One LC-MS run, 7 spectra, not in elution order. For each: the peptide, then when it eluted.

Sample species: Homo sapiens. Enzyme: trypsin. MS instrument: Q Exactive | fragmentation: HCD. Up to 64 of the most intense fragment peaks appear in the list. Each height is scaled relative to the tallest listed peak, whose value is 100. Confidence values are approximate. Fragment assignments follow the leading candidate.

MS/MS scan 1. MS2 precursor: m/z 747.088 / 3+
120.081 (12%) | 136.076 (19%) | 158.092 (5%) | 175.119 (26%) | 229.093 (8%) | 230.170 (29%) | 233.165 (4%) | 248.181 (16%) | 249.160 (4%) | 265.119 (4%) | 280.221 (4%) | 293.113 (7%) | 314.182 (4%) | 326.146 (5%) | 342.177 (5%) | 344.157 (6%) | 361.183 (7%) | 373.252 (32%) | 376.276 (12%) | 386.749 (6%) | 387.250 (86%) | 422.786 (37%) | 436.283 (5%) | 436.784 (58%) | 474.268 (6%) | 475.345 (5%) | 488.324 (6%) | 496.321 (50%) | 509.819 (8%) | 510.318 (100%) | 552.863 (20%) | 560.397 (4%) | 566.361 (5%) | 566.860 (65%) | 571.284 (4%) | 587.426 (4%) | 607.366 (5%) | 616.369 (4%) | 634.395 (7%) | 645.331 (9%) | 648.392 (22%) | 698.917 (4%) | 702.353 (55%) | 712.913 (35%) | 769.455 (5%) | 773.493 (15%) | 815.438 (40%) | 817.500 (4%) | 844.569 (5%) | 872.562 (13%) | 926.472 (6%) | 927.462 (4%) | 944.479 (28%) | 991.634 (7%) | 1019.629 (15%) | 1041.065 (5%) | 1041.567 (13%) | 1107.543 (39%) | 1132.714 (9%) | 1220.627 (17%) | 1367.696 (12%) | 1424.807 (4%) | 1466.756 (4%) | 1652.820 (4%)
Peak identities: {"y1 +R": 175.12, "y3 +GE": 361.18, "y4 +I": 474.27, "y6 +GN": 645.33, "y7 +G": 702.35, "y8 +I": 815.44, "y9 +E": 944.48, "y10 +Y": 1107.54, "y11 +L": 1220.63, "y12 +F": 1367.70, "y13 +V": 1466.76, "y15 +GE": 1652.82, "b1 +[+229.1629]-K[+229.1629]": 587.43, "b3 +GE": 773.49, "b3(2+)": 387.25, "b4 +V": 872.56, "b4(2+)": 436.78, "b5 +F": 1019.63, "b5(2+)": 510.32, "b6 +L": 1132.71, "b6(2+)": 566.86, "b7(2+) +Y": 648.39, "b8 +E": 1424.81, "b8(2+)": 712.91, "b9(2+) +I": 769.46, "y1-17": 158.09, "y3-17": 344.16, "y5-17": 571.28, "y9-18": 926.47, "a4": 844.57, "a5": 991.63, "int(GGN)": 229.09, "int(YE-28)": 265.12, "int(YE)": 293.11, "int(IGGN)": 342.18, "immonium F": 120.08, "immonium Y": 136.08, "intact tag": 230.17}
ID: [+229.1629]-K[+229.1629]GEVFLYEIGGNIGER
How sure: very high, 99%
RT (min): 149.4

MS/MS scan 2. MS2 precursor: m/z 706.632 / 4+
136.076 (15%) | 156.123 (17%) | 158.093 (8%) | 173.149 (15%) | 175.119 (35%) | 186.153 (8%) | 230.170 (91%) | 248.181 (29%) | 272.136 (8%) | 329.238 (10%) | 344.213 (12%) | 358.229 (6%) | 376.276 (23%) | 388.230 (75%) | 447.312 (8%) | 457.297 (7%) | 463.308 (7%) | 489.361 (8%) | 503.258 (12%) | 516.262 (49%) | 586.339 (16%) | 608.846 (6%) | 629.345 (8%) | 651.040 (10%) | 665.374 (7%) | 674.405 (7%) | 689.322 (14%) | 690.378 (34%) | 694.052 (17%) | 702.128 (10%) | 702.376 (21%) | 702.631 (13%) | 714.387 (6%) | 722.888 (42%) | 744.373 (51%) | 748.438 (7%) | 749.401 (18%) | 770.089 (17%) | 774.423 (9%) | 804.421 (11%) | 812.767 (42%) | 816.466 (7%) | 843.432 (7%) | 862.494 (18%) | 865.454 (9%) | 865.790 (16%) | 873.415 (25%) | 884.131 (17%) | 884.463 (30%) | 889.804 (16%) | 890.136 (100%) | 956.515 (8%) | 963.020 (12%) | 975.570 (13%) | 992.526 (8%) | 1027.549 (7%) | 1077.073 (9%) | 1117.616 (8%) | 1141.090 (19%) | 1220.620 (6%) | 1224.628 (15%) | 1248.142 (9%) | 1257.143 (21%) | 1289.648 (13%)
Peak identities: {"y1 +R": 175.12, "y3 +VN": 388.23, "y4 +D": 503.26, "y6 +GE": 689.32, "y8 +AK[+229.1629]": 1117.62, "y9(2+) +V": 608.85, "y10(2+) +Y": 690.38, "y13(3+) +VK[+229.1629]D": 651.04, "y14(3+) +E": 694.05, "y16(3+) +LD": 770.09, "b1 +[+229.1629]-N": 344.21, "b3 +GD": 516.26, "b4 +L": 629.35, "b5 +D": 744.37, "b6 +E": 873.42, "b8(2+) +VK[+229.1629]": 665.37, "b9(2+) +D": 722.89, "b10(2+) +Y": 804.42, "b15(3+)": 774.42, "b16(3+) +D": 812.77, "y1-17": 158.09, "y2-17": 272.14, "parent-18(4+)": 702.13, "parent-17(4+)": 702.38, "immonium Y": 136.08, "intact tag": 230.17, "parent-17(4+) 13C": 702.63}
ID: [+229.1629]-NGDLDEVK[+229.1629]DYVAK[+229.1629]GEDVNR
How sure: very high, 99%
RT (min): 136.9

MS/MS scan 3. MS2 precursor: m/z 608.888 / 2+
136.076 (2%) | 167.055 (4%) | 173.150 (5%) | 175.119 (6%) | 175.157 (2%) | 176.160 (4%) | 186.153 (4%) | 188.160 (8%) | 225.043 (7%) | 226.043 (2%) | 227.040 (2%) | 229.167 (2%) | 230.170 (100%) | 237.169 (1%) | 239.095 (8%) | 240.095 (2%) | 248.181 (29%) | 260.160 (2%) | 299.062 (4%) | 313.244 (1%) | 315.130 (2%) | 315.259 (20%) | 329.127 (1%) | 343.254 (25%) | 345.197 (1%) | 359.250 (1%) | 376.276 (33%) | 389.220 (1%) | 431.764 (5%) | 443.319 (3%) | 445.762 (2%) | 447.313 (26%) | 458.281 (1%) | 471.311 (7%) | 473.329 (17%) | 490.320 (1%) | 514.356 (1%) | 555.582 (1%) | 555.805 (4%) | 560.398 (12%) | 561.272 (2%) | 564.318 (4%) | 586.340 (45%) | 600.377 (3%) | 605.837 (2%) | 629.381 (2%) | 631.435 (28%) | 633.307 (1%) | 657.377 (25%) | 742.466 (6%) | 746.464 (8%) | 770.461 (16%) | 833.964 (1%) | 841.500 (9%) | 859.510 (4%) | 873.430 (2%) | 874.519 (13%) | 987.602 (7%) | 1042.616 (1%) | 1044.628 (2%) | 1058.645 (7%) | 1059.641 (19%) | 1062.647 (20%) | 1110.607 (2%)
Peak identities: {"y1 +K[+229.1629]": 376.28, "y2 +A": 447.31, "y3 +I": 560.40, "y4 +A": 631.44, "y5 +D": 746.46, "y6 +Q": 874.52, "b1 +[+229.1629]-L": 343.25, "b2 +Q": 471.31, "b3 +D": 586.34, "b4 +A": 657.38, "b5 +I": 770.46, "b6 +A": 841.50, "y1-17": 359.25, "a1": 315.26, "a2": 443.32, "a4": 629.38, "a5": 742.47, "parent-17(2+)": 600.38, "int(QDA)": 315.13, "intact tag": 230.17}
ID: [+229.1629]-LQDAIAK[+229.1629]
How sure: very high, 99%
RT (min): 117.2

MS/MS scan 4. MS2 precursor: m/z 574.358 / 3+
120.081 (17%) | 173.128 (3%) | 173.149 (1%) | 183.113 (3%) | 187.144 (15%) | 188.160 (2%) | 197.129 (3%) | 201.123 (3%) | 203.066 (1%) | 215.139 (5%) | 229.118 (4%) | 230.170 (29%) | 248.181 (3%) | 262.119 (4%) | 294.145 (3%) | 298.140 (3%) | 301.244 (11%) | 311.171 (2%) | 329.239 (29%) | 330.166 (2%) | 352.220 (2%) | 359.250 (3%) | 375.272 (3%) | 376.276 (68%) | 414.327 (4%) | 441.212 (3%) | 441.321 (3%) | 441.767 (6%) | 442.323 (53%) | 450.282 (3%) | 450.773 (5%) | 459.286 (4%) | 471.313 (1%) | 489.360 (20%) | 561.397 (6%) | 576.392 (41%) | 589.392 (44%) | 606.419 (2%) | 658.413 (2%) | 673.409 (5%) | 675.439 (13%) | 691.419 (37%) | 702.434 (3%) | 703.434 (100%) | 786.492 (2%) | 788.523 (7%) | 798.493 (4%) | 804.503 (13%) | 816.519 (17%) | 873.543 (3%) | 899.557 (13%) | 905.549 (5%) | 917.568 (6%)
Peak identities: {"y1 +K[+229.1629]": 376.28, "y2 +I": 489.36, "y3 +S": 576.39, "y4 +D": 691.42, "y5 +L": 804.50, "y6 +T": 905.55, "b1 +[+229.1629]-V": 329.24, "b2 +L": 442.32, "b3 +F": 589.39, "b4 +N": 703.43, "b5 +I": 816.52, "b6 +T": 917.57, "y1-17": 359.25, "y4-18": 673.41, "y5-18": 786.49, "b6-18": 899.56, "a1": 301.24, "a2": 414.33, "a3": 561.40, "a4": 675.44, "a5": 788.52, "int(SI-28)": 173.13, "int(SI-18)": 183.11, "int(IT-28)": 187.14, "int(IT-18)": 197.13, "int(SI)": 201.12, "int(DS)": 203.07, "int(IT)": 215.14, "int(LD)": 229.12, "int(FN)": 262.12, "int(TLD)": 330.17, "immonium F": 120.08, "intact tag": 230.17}
ID: [+229.1629]-VLFNITLDSIK[+229.1629]
How sure: very high, 99%
RT (min): 172.4

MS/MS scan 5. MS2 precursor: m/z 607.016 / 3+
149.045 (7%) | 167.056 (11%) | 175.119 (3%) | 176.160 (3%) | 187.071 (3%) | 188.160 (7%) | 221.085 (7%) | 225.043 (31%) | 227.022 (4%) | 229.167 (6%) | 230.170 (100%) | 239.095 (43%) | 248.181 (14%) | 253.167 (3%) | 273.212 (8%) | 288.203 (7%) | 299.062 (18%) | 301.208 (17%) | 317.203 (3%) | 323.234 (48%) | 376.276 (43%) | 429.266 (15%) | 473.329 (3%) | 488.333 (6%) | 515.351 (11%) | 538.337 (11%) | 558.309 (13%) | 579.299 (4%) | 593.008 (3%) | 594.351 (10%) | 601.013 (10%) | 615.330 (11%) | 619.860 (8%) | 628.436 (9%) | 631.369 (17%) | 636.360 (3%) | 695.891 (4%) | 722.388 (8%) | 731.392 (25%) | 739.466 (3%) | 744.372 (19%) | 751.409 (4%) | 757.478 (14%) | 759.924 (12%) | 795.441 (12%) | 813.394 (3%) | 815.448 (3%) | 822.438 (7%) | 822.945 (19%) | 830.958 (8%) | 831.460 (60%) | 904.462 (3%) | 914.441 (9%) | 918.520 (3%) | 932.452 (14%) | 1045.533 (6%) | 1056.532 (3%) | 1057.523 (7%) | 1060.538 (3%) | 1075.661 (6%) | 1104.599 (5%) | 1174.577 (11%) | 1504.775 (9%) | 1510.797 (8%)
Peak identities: {"y1 +K[+229.1629]": 376.28, "y3(2+) +IR": 323.23, "y7": 1075.66, "y7(2+)": 538.34, "y9(2+) +GE": 631.37, "y10(2+) +E": 695.89, "y11(2+) +Q": 759.92, "b1 +[+229.1629]-A": 301.21, "b2 +Q": 429.27, "b3 +E": 558.31, "b4 +G": 615.33, "b5 +E": 744.37, "b7 +ST": 932.45, "b8 +L": 1045.53, "b9 +E": 1174.58, "b11(2+) +IR": 722.39, "y2-17": 515.35, "y3-17": 628.44, "y4-17": 757.48, "y8-17(2+)": 594.35, "y11-17(2+)": 751.41, "b6-18": 813.39, "b7-18": 914.44, "a1": 273.21, "a7": 904.46, "parent-18(3+)": 601.01, "int(EG)": 187.07, "intact tag": 230.17}
ID: [+229.1629]-AQEGESTLEIRK[+229.1629]
How sure: very high, 99%
RT (min): 98.4

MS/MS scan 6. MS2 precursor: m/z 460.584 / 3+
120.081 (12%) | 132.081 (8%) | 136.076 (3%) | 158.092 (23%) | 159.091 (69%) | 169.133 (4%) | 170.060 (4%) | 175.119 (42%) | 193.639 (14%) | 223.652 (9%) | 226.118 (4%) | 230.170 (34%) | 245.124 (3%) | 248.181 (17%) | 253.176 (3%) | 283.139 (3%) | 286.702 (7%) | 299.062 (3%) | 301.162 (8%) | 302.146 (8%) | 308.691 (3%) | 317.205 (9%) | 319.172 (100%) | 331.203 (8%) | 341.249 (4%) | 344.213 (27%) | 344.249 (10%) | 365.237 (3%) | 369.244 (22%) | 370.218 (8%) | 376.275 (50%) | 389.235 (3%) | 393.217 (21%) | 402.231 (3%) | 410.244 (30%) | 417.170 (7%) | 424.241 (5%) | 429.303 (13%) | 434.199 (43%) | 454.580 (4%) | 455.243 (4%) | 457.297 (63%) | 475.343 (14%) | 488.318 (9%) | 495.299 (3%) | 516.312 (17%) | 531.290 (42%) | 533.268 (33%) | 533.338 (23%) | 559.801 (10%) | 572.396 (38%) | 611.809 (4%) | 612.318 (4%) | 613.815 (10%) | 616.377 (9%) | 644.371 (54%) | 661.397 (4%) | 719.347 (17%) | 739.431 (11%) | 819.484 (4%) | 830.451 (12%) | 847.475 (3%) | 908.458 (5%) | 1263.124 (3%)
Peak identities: {"y1 +R": 175.12, "y3 +GS": 319.17, "y4 +D": 434.20, "y5 +V": 533.27, "y6 +W": 719.35, "y7(3+) +Q": 283.14, "b1(2+) +[+229.1629]-R": 193.64, "b2 +F": 533.34, "b3 +Q": 661.40, "b3(2+)": 331.20, "b4 +W": 847.48, "b4(2+)": 424.24, "b6(2+) +VD": 531.29, "b7(2+) +G": 559.80, "y1-17": 158.09, "y2-17": 245.12, "y3-18": 301.16, "y3-17": 302.15, "y4-17": 417.17, "b2-17": 516.31, "b3-17": 644.37, "b4-17": 830.45, "a4": 819.48, "parent-18(3+)": 454.58, "immonium F": 120.08, "immonium W": 159.09, "intact tag": 230.17}
ID: [+229.1629]-RFQWVDGSR
How sure: very high, 99%
RT (min): 103.7

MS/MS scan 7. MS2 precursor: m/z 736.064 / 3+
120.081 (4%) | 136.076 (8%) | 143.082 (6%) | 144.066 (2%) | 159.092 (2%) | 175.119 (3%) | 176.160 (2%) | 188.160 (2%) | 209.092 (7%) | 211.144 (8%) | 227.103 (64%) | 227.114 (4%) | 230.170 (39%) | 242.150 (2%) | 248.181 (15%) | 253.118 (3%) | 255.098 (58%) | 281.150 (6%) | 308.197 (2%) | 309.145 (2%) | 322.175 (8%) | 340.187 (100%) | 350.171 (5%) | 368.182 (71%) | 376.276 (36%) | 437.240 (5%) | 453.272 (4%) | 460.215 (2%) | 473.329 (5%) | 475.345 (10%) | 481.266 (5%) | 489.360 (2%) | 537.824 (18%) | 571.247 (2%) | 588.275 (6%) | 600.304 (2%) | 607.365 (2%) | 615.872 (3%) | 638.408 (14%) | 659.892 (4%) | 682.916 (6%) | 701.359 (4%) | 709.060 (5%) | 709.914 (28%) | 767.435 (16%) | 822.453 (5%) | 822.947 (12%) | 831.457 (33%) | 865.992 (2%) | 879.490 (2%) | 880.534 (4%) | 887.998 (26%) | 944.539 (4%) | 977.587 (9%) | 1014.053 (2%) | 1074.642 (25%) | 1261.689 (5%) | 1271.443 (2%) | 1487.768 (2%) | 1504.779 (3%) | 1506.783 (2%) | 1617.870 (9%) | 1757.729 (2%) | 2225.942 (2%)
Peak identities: {"y1 +K[+229.1629]": 376.28, "y2 +V": 475.35, "y3 +Y": 638.41, "y5 +LE": 880.53, "y6 +P": 977.59, "y7 +P": 1074.64, "y7(2+)": 537.82, "y8(2+) +R": 615.87, "y10(2+) +TS": 709.91, "y11(2+) +D": 767.44, "y12(2+) +Q": 831.46, "y13(2+) +I": 888.00, "y14(2+) +L": 944.54, "y8-17(2+)": 607.37, "y12-18(2+)": 822.45, "y12-17(2+)": 822.95, "y13-17(2+)": 879.49, "b2-64": 255.10, "b3-64": 368.18, "b4-64": 481.27, "int(PPL)": 308.20, "int(PLE-18)": 322.18, "int(PLE)": 340.19, "int(PPLE)": 437.24, "int(DTSR)": 460.22, "int(PPLEY)": 600.30, "immonium Y": 136.08, "intact tag": 230.17}
ID: [+42.0106]-M[+15.9949]ELIQDTSRPPLEYVK[+229.1629]
How sure: high, 90%
RT (min): 134.2